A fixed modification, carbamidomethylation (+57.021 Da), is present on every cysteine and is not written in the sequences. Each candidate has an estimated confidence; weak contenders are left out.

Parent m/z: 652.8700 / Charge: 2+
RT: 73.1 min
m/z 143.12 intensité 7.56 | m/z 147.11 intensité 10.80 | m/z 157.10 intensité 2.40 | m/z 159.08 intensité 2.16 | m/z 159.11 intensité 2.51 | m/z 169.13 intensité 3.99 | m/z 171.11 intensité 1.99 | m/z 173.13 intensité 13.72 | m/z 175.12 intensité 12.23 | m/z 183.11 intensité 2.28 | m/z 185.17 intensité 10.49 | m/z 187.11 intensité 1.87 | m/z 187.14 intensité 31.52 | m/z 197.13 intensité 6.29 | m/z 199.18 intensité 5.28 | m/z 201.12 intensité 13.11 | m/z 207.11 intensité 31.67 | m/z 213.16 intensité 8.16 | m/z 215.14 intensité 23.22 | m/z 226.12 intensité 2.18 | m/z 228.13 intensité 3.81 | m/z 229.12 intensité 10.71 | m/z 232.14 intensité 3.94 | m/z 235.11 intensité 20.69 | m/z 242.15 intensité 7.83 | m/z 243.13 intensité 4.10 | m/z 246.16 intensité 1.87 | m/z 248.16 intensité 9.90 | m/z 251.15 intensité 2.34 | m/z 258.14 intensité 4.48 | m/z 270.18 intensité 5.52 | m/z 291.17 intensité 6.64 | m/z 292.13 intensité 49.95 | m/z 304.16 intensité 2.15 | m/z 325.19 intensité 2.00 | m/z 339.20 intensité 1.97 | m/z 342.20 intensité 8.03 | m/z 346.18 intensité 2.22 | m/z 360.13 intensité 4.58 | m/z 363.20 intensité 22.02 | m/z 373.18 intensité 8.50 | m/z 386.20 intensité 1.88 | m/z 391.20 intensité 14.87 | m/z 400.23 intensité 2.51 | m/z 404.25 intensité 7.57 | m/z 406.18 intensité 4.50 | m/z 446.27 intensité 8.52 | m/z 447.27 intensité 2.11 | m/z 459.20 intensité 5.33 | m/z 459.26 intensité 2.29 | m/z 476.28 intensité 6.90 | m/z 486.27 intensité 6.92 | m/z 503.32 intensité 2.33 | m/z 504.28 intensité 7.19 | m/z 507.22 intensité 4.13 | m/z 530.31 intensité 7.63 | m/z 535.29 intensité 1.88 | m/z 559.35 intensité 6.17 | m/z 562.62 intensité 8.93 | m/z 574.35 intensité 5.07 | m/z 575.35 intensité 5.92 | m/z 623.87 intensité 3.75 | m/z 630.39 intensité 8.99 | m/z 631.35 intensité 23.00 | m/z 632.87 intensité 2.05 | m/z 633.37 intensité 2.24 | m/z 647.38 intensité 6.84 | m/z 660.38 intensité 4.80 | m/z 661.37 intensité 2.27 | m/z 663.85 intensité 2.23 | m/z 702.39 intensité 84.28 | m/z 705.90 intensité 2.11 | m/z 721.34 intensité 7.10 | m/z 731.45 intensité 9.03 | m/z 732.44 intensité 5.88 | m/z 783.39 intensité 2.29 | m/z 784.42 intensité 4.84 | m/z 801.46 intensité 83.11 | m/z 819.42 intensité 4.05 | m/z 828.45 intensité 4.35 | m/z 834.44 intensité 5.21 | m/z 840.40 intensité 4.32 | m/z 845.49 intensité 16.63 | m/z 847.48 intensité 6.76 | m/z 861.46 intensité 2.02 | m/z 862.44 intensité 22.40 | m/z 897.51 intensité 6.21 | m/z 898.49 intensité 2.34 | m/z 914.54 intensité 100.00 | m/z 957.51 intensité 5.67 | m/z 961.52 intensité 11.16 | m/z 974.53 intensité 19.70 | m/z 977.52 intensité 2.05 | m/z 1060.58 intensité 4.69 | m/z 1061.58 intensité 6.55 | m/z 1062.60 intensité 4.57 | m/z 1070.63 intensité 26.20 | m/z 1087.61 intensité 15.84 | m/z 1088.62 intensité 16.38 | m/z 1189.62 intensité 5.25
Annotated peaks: y1 = 175.12 | y2 = 246.16 | y5 = 530.31 | y6 = 631.35 | y7 = 702.39 | y8 = 801.46 | y9 = 914.54 | y11 = 1070.63 | b2 = 235.11 | b3 = 292.13 | b4 = 391.20 | b5 = 504.28 | y8-17 = 784.42 | y9-17 = 897.51 | b4-18 = 373.18 | b5-18 = 486.27 | a2 = 207.11 | a4 = 363.20 | int. VA-28 = 143.12 | int. GV = 157.10 | int. VA = 171.11 | int. VL-28 = 185.17 | int. VL = 213.16 | int. VAA = 242.15 | int. GVL = 270.18 | int. FGV = 304.16 | int. VATN = 386.20
Rank 1: SFGVLVATNVAAR
Posterior probability: 99%
Runners-up: nothing close
Taxon: Homo sapiens
Probable co-eluting peptide: TLLENTAITIGR, charge 2, m/z 651.37; its peaks: b2 = 215.14 | y2 = 232.14 | y4 = 446.27 | y5 = 559.35 | y6 = 630.39 | y8 = 845.49 | y9 = 974.53 | y10 = 1087.61

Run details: Species sampled: Homo sapiens. The method of fragmentation was HCD.